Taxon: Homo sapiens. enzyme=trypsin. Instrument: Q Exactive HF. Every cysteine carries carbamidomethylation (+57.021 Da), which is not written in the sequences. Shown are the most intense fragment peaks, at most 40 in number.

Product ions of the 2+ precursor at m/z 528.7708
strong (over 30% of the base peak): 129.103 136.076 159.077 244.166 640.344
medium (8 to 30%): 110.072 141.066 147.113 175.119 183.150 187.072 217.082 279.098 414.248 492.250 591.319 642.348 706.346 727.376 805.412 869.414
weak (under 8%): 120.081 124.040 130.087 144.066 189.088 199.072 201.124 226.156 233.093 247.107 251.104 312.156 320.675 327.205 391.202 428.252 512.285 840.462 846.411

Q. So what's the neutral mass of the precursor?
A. 1055.527 Da [(m/z − 1.00728) × 2].

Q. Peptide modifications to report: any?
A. Modifications to report: none.

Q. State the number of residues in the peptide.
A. Length: 10 residues.

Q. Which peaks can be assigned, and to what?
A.
175.119,y1
414.248,y4
640.344,y6
320.675,y6^2
727.376,y7
840.462,y8
217.082,b2
199.072,b2-H2O
312.156,b3-H2O
189.088,a2

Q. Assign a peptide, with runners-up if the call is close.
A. DTLSPEPAAR - very high, 99%

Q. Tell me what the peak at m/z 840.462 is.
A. m/z 840.462 represents y8, namely the last 8 residues (LSPEPAAR), charge 1+.